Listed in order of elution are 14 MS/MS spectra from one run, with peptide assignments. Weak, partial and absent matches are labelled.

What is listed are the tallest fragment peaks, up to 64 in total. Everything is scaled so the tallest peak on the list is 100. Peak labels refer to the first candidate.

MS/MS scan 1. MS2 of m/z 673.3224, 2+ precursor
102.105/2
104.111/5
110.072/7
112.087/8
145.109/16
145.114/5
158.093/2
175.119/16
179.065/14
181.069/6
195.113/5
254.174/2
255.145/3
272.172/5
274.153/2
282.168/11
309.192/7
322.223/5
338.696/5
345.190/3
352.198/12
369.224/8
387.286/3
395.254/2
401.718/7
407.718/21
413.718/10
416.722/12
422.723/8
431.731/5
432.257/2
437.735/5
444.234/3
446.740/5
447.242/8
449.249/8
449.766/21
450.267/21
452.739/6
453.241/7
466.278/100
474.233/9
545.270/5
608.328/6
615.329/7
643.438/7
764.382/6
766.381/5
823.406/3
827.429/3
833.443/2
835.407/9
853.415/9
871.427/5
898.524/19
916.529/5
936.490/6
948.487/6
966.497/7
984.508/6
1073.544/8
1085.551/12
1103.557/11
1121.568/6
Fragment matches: 466.28: y4; 175.12: y1; 145.11: whole tag; 352.20: y3-NH3; 282.17: b1; 853.42: y9-H3PO4; 449.25: y4-NH3; 112.09: imm(R-NH3); 1073.54: b10-H3PO4; 369.22: y3; 110.07: imm(H); 966.50: y10-H3PO4; 608.33: b5-H2O; 272.17: y2; 766.38: y8-H3PO4; 255.15: y2-NH3; 254.17: a1; 158.09: y1-NH3; 395.25: b2
Peptide candidates: {"[iTRAQ4plex]-HLSGSSS[Phospho]PPPR": 0.65, "[iTRAQ4plex]-HLSGS[Phospho]SSPPPR": 0.25, "[iTRAQ4plex]-HLSGSS[Phospho]SPPPR": 0.05}

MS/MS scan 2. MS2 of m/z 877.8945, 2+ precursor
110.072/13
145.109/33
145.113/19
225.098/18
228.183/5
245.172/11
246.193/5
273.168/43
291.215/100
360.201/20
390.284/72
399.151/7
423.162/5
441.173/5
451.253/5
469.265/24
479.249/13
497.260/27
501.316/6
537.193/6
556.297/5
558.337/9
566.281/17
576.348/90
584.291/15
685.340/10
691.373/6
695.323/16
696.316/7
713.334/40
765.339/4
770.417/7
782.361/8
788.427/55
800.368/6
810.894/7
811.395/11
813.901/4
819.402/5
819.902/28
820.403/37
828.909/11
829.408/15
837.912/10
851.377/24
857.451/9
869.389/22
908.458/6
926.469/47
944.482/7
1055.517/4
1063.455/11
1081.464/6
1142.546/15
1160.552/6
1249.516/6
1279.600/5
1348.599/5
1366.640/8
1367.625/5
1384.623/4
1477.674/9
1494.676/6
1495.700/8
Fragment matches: 291.22: y1; 576.35: y4; 390.28: y2; 788.43: y6; 273.17: b1; 713.33: b5; 145.11: whole tag; 497.26: b3; 469.27: a3; 869.39: prec-NH3^2; 360.20: b2; 225.10: int(SH); 566.28: b4-H2O; 695.32: b5-H2O; 829.41: prec-H3PO4^2 iso1; 584.29: b4; 479.25: b3-H2O; 110.07: imm(H); 245.17: a1; 828.91: prec-H3PO4^2; 685.34: a5; 558.34: y4-H2O; 857.45: y7-H3PO4; 782.36: b6-H2O; 770.42: y6-H2O; 399.15: int(PDGE); 944.48: y8-H3PO4; 1081.46: b9-H3PO4; 501.32: y3-H2O; 691.37: y5; 1160.55: y10-H3PO4; 800.37: b6; 441.17: int(SHSE); 556.30: a4
Peptide candidates: {"[iTRAQ4plex]-QSHSESS[Phospho]PDGEVK[iTRAQ4plex]": 0.99}
Backbone bonds with an ion: 11 of 12

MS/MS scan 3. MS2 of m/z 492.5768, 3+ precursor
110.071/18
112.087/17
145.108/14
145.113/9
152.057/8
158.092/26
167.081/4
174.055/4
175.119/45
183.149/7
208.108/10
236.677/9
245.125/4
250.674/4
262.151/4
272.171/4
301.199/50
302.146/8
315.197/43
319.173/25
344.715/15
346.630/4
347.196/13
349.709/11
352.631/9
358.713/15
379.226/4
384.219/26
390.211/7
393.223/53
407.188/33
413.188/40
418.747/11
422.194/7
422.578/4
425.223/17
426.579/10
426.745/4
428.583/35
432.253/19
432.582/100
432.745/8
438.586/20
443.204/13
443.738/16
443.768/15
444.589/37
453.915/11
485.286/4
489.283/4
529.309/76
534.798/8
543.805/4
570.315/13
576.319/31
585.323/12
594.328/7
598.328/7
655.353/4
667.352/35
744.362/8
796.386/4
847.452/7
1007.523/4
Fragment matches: 529.31: y5; 175.12: y1; 158.09: y1-NH3; 319.17: y3; 432.25: y4; 112.09: imm(R-NH3); 425.22: b5-H3PO4^2; 145.11: whole tag; 347.20: b3^2; 302.15: y3-NH3; 598.33: y6-H3PO4; 245.13: y2-NH3; 543.81: y9-H3PO4^2; 262.15: y2
Peptide candidates: {"[iTRAQ4plex]-M[Oxidation]K[iTRAQ4plex]ESS[Phospho]PLGSR": 0.95}
Backbone bonds with an ion: 6 of 9

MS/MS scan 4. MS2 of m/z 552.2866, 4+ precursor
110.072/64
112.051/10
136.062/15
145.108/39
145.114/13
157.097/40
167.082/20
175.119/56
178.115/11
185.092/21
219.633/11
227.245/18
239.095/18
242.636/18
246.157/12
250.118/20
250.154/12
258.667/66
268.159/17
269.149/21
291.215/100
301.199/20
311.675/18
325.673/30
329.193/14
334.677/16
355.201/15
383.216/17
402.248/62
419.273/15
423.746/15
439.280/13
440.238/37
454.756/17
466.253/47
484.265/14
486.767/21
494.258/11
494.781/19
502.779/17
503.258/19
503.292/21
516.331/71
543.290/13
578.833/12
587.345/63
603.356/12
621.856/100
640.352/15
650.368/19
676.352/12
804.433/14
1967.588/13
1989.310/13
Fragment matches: 291.22: y1; 621.86: y9-H3PO4^2; 516.33: y3; 258.67: y3^2; 110.07: imm(H); 587.35: y8^2; 402.25: y2-NH3; 466.25: b3-H2O; 157.10: int(PS-CO); 145.11: whole tag; 325.67: b5-H2O^2; 185.09: int(PS); 167.08: int(PS-H2O); 242.64: b3^2; 383.22: b2; 334.68: b5^2; 419.27: y2; 804.43: y6; 484.27: b3; 578.83: y8-NH3^2; 250.15: y3-NH3^2; 246.16: b1; 603.36: y4
Peptide candidates: {"[iTRAQ4plex]-THTPSPTS[Phospho]PK[iTRAQ4plex]SNSPQK[iTRAQ4plex]": 0.65, "[iTRAQ4plex]-THTPS[Phospho]PTSPK[iTRAQ4plex]SNSPQK[iTRAQ4plex]": 0.30}

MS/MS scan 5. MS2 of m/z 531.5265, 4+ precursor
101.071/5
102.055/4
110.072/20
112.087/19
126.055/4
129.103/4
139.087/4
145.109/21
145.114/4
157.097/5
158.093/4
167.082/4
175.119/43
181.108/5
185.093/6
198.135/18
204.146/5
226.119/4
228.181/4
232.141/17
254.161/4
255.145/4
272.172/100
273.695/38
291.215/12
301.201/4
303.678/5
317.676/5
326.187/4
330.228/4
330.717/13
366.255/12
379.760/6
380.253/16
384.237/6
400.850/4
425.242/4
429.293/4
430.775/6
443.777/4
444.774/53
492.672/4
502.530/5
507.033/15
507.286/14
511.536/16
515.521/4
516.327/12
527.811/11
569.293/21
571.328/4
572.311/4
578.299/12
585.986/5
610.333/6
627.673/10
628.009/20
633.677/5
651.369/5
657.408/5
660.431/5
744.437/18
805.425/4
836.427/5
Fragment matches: 272.17: y2; 444.77: b6^2; 175.12: y1; 569.29: y11-H3PO4^2; 145.11: whole tag; 112.09: imm(R-NH3); 232.14: b1; 380.25: b5^2; 507.03: prec-H3PO4^4; 507.29: prec-H3PO4^4 iso1; 330.72: b4^2; 527.81: b8-H2O^2; 185.09: int(PS); 660.43: b4; 157.10: int(VG); 101.07: imm(Q); 651.37: y6-H3PO4; 204.15: a1; 255.15: y2-NH3; 167.08: int(PS-H2O); 571.33: b9-H2O^2; 102.06: imm(E); 158.09: y1-NH3; 129.10: int(VG-CO); 429.29: int(VGK[iTRAQ4plex]); 254.16: y2-H2O; 330.23: int(GK[iTRAQ4plex]); 326.19: y6-H3PO4^2
Peptide candidates: {"[iTRAQ4plex]-SVGK[iTRAQ4plex]VEPSSQSPGRS[Phospho]PR": 0.90}
Backbone bonds with an ion: 6 of 16

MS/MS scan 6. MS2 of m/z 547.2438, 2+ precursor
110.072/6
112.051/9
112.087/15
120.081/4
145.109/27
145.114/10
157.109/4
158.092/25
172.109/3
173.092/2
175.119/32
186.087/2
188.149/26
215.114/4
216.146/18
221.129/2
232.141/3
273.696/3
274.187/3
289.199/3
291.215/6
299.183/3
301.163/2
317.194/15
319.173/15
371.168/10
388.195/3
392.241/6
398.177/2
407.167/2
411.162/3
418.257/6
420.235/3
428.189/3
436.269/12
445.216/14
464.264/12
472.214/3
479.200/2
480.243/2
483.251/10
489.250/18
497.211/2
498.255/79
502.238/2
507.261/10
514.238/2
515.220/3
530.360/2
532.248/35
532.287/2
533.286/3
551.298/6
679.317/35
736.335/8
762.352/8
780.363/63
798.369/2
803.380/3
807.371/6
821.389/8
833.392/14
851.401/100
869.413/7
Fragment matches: 498.26: prec-H3PO4^2; 780.36: y8-H3PO4; 532.25: y6-H3PO4; 679.32: y7-H3PO4; 175.12: y1; 145.11: whole tag; 188.15: a1; 158.09: y1-NH3; 216.15: b1; 317.19: b2; 112.09: imm(R-NH3); 319.17: y3; 445.22: y5-H3PO4; 436.27: a3; 464.26: b3; 821.39: b8-H3PO4; 551.30: b4; 120.08: imm(F); 215.11: y2-NH3; 157.11: y1-H2O; 533.29: b4-H2O; 232.14: y2; 299.18: b2-H2O; 388.20: y4-H3PO4; 289.20: a2; 301.16: y3-H2O
Peptide candidates: {"[iTRAQ4plex]-ATFSGS[Phospho]SGR": 0.85, "[iTRAQ4plex]-ATFSGSS[Phospho]GR": 0.10}
Backbone bonds with an ion: 7 of 8

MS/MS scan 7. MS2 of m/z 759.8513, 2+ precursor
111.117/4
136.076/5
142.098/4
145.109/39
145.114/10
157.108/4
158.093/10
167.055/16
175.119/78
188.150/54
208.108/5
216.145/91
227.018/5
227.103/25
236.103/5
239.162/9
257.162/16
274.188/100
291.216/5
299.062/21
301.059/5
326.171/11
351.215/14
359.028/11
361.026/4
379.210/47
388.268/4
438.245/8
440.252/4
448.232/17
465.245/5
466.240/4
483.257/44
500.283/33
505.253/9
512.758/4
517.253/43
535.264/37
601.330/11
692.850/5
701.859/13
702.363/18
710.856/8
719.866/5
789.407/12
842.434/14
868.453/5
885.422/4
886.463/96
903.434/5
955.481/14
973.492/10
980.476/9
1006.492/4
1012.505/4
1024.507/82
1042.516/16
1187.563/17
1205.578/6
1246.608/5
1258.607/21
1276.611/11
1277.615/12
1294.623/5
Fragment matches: 274.19: y2; 886.46: y8; 216.15: b1; 175.12: y1; 188.15: a1; 379.21: b2; 483.26: y4-NH3; 145.11: whole tag; 535.26: b4-H3PO4; 500.28: y4; 227.10: int(PE); 448.23: b3-H2O; 257.16: y2-NH3; 1042.52: y10-H3PO4; 351.22: a2; 955.48: y9-H3PO4; 789.41: y7; 326.17: int(PEV); 601.33: y5; 158.09: y1-NH3; 438.25: a3; 1205.58: y11-H3PO4; 136.08: imm(Y); 868.45: y8-H2O; 1246.61: b11-H3PO4; 466.24: b3; 157.11: y1-H2O
Peptide candidates: {"[iTRAQ4plex]-AYSS[Phospho]PSTTPEVR": 0.95}
Backbone bonds with an ion: 9 of 11

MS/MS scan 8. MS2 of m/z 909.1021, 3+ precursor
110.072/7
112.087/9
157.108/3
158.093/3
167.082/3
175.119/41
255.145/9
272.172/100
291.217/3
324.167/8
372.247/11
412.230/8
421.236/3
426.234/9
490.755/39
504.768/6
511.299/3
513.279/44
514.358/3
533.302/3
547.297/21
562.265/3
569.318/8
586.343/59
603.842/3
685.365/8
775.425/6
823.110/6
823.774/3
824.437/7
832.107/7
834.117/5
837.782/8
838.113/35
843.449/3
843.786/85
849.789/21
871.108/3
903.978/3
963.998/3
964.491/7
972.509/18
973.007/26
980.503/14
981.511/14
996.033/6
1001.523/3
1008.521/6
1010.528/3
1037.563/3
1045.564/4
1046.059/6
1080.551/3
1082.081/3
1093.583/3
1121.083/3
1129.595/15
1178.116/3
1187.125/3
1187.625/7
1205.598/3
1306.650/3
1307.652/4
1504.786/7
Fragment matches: 272.17: y2; 586.34: b4; 513.28: y10-H3PO4^2; 175.12: y1; 490.76: b8^2; 547.30: b9^2; 981.51: b8 iso1; 980.50: b8; 372.25: b2; 426.23: b7^2; 112.09: imm(R-NH3); 255.15: y2-NH3; 569.32: b4-NH3; 412.23: y4-H3PO4; 685.37: y7-H3PO4; 1504.79: b13-H3PO4; 110.07: imm(H); 421.24: y8-H3PO4^2; 511.30: y5-H3PO4; 1093.58: b9; 158.09: y1-NH3; 603.84: b10^2; 157.11: y1-H2O; 562.27: y10^2
Peptide candidates: {"[iTRAQ4plex]-ARVDHGAEIITQS[Phospho]PSRSSVAS[Phospho]PR": 0.90, "[iTRAQ4plex]-ARVDHGAEIIT[Phospho]QSPSRSSVAS[Phospho]PR": 0.05}
Backbone bonds with an ion: 9 of 22

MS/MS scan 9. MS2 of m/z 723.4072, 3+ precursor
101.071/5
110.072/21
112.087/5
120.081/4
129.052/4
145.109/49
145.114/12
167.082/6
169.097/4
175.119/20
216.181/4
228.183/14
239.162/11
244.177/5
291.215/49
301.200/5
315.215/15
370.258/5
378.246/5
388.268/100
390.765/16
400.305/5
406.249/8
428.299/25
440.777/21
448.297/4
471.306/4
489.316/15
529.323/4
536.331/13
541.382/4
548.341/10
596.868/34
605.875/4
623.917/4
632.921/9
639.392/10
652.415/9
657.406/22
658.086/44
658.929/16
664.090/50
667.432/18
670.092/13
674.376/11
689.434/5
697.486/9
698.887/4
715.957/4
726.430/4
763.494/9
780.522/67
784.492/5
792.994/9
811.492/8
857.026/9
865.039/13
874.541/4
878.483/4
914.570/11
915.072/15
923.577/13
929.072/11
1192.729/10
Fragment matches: 388.27: y2; 780.52: b6-H3PO4; 145.11: whole tag; 291.22: y1; 596.87: y9-H3PO4^2; 428.30: b3; 657.41: y5; 390.77: b6-H3PO4^2; 489.32: y3; 315.22: b2; 548.34: y8-H3PO4^2; 639.39: y5-H2O; 1192.73: y9-H3PO4; 697.49: b5; 370.26: y2-H2O; 244.18: b1; 400.31: a3; 112.09: imm(R-NH3); 216.18: a1; 726.43: y6-H3PO4; 623.92: b9-H3PO4^2; 471.31: y3-H2O; 169.10: int(PA); 541.38: b4
Peptide candidates: {"[iTRAQ4plex]-VAIIRT[Phospho]PPK[iTRAQ4plex]S[Phospho]PATPK[iTRAQ4plex]": 0.80, "[iTRAQ4plex]-VAIIRT[Phospho]PPK[iTRAQ4plex]SPAT[Phospho]PK[iTRAQ4plex]": 0.20}

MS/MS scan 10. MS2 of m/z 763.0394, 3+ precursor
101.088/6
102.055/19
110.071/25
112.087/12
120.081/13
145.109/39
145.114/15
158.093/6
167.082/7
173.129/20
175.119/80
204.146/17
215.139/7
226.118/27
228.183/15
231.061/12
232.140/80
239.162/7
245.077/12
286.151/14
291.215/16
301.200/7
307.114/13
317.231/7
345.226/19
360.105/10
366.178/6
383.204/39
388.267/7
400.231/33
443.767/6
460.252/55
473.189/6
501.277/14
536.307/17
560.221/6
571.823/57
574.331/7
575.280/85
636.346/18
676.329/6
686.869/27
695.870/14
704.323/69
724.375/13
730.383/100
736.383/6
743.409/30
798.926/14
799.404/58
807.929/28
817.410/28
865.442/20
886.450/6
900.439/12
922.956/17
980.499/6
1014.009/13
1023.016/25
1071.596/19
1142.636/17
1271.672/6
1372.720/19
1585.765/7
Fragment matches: 730.38: y7; 575.28: b4; 175.12: y1; 232.14: b1; 704.32: b5; 571.82: y10-H3PO4^2; 460.25: b3; 145.11: whole tag; 383.20: y3-NH3; 400.23: y3; 743.41: y13-H3PO4^2; 807.93: y14-H3PO4^2; 817.41: b6; 226.12: int(PQ); 686.87: b10-H2O^2; 865.44: y15-H3PO4^2; 102.06: imm(E); 1372.72: b10-H2O; 345.23: b2; 1071.60: y9-H3PO4; 636.35: y11-H3PO4^2; 204.15: a1; 1142.64: y10-H3PO4; 536.31: y9-H3PO4^2; 922.96: y16-H3PO4^2; 695.87: b10^2; 286.15: y2-NH3; 501.28: y4; 900.44: b7-H2O; 231.06: int(DD); 245.08: int(DE); 112.09: imm(R-NH3); 360.11: int(DDE); 317.23: a2; 574.33: int(TEAK[iTRAQ4plex]); 215.14: int(IT); 676.33: y11-H2O^2; 158.09: y1-NH3; 473.19: int(IDDE)
Peptide candidates: {"[iTRAQ4plex]-SIDDEITEAK[iTRAQ4plex]S[Phospho]GTATPQR": 0.95}
Backbone bonds with an ion: 11 of 17

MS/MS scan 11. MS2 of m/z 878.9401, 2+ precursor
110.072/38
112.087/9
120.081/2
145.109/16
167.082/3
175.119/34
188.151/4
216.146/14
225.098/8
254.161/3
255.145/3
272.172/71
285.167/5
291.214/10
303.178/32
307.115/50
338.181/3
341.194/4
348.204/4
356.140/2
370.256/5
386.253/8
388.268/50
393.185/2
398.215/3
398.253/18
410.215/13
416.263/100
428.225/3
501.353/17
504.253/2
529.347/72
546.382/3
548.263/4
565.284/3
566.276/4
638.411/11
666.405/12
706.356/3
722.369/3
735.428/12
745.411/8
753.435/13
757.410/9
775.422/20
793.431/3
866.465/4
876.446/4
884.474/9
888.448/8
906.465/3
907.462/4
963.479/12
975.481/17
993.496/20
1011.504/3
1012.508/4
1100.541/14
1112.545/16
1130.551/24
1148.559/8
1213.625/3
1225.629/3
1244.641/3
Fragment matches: 416.26: b3; 529.35: b4; 272.17: y2; 388.27: a3; 110.07: imm(H); 175.12: y1; 303.18: b2; 1130.55: y10-H3PO4; 775.42: y7-H3PO4; 993.50: y9-H3PO4; 398.25: b3-H2O; 501.35: a4; 145.11: whole tag; 216.15: b1; 753.44: b6; 735.43: b6-H2O; 666.41: b5; 638.41: a5; 112.09: imm(R-NH3); 884.47: b7; 225.10: int(HS); 285.17: b2-H2O; 866.47: b7-H2O; 348.20: int(PLH); 188.15: a1; 341.19: y3-H3PO4; 906.47: y8-H3PO4; 255.15: y2-NH3; 254.16: y2-H2O; 565.28: y5-H3PO4; 428.23: y4-H3PO4; 338.18: int(LHS); 356.14: int(HSM)
Peptide candidates: {"[iTRAQ4plex]-ASLLHSMPLHSS[Phospho]PR": 0.98}
Backbone bonds with an ion: 9 of 13

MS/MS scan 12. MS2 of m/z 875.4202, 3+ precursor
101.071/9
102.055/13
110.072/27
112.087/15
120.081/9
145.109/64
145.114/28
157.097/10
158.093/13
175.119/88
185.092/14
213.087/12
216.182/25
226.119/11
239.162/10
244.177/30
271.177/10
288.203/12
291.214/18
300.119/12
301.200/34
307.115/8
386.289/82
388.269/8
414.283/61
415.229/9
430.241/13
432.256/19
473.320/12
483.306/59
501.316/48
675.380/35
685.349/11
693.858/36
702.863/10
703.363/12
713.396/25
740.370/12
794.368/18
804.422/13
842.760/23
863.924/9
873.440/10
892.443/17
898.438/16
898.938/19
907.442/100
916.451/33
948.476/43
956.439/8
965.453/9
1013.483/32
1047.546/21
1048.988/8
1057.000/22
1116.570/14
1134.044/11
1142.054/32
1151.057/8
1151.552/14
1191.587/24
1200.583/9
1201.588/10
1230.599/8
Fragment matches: 907.44: y19-H3PO4^2; 175.12: y1; 386.29: a3; 145.11: whole tag; 414.28: b3; 483.31: b4-H2O; 501.32: b4; 948.48: y10; 693.86: y14-H3PO4^2; 675.38: y7; 301.20: b2; 1142.05: y24-H3PO4^2; 1013.48: y21-H3PO4^2; 244.18: b1; 713.40: b6; 216.18: a1; 842.76: prec-H3PO4^3; 1057.00: y22-H3PO4^2; 1047.55: y11; 432.26: y4; 794.37: y24^3; 112.09: imm(R-NH3); 1116.57: y12-H3PO4; 185.09: int(SP); 804.42: y8; 158.09: y1-NH3; 102.06: imm(E); 740.37: b14-H3PO4^2; 300.12: int(SPD); 288.20: y2; 473.32: a4; 213.09: int(PD); 226.12: int(PAG); 873.44: y9-H2O; 157.10: int(VG); 271.18: y2-NH3; 863.92: y18-H3PO4^2; 415.23: y4-NH3; 1230.60: y13-H3PO4; 956.44: y19^2
Peptide candidates: {"[iTRAQ4plex]-VGLSPDSPAGDRNS[Phospho]VGSEGSVGSIR": 0.85, "[iTRAQ4plex]-VGLSPDS[Phospho]PAGDRNSVGSEGSVGSIR": 0.15}
Backbone bonds with an ion: 12 of 24

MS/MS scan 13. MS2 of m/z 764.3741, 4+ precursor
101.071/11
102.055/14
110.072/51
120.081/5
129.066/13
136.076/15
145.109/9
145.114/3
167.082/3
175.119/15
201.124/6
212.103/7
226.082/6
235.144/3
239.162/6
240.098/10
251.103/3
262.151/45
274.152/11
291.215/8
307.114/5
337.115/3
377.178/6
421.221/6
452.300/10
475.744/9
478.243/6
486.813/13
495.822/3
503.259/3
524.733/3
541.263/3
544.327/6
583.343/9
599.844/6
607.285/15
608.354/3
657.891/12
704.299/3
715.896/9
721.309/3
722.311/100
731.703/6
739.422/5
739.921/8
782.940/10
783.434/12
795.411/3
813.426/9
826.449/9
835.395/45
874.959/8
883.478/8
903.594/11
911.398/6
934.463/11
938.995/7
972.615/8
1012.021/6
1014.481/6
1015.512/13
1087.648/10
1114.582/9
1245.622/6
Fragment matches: 722.31: b5; 835.40: b6; 175.12: y1; 607.29: b4; 136.08: imm(Y); 102.06: imm(E); 486.81: y6-H3PO4^2; 657.89: y9-H3PO4^2; 783.43: y11-H3PO4^2 iso1; 934.46: b7; 274.15: b1; 903.59: y5; 101.07: imm(Q); 1087.65: y7-H3PO4; 452.30: y5^2; 782.94: y11-H3PO4^2; 826.45: y12-H3PO4^2; 145.11: whole tag; 739.92: y10-H3PO4^2 iso1; 883.48: y13-H3PO4^2; 972.62: y6-H3PO4; 478.24: b3; 1012.02: y15-H3PO4^2; 421.22: b2; 544.33: y7-H3PO4^2; 120.08: imm(F); 739.42: y10-H3PO4^2; 251.10: int(SY); 704.30: b5-H2O; 608.35: y8-H3PO4^2
Peptide candidates: {"[iTRAQ4plex]-EFGEDLVEQNSSYVQDS[Phospho]PSK[iTRAQ4plex]K[iTRAQ4plex]R": 0.99}
Backbone bonds with an ion: 9 of 21

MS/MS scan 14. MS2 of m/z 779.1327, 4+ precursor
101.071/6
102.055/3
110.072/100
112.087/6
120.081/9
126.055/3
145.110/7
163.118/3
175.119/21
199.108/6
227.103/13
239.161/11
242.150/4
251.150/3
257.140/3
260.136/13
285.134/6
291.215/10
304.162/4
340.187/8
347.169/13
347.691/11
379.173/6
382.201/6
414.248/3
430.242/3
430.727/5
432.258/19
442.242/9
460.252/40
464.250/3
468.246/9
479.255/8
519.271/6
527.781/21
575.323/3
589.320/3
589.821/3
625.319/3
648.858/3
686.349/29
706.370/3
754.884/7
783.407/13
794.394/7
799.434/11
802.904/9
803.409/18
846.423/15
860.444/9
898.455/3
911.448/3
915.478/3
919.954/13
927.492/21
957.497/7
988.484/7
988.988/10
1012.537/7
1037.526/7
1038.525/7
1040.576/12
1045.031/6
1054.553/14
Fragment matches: 110.07: imm(H); 460.25: b3; 686.35: b5; 175.12: y1; 927.49: b7; 527.78: y9-H3PO4^2; 432.26: a3; 846.42: y16-H3PO4^2; 1054.55: y9-H3PO4; 227.10: int(PE); 260.14: b1; 783.41: b13^2; 919.95: y17-H3PO4^2; 347.17: b2; 1040.58: b8; 347.69: y5^2; 799.43: b6; 988.99: y18-H3PO4^2 iso1; 442.24: b3-H2O; 802.90: y15-H3PO4^2; 860.44: y7-H3PO4; 120.08: imm(F); 468.25: int(PELQ); 479.26: y8-H3PO4^2; 340.19: int(LPE); 988.48: y18-H3PO4^2; 957.50: y8-H3PO4; 145.11: whole tag; 101.07: imm(Q); 1045.03: y19-H3PO4^2; 285.13: int(HF); 112.09: imm(R-NH3); 382.20: y6-H3PO4^2; 379.17: int(SPGH); 199.11: int(PE-CO); 430.73: y7-H3PO4^2; 242.15: int(LQ); 304.16: y2; 257.14: int(HF-CO); 102.06: imm(E); 251.15: int(LH); 706.37: b11^2; 589.82: b9^2 iso1; 589.32: b9^2
Peptide candidates: {"[iTRAQ4plex]-DSLPELQLHFSPGHSTAPPPS[Phospho]PHRER": 0.99}
Backbone bonds with an ion: 13 of 25

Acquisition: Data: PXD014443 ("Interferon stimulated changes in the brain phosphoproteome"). The sample comes from Mus musculus. Experimental condition: material: primary astrocytes; extract: singly phosphorylated peptides; fraction: 2. Protease for the digest: trypsin. Acquisition instrument: Q Exactive.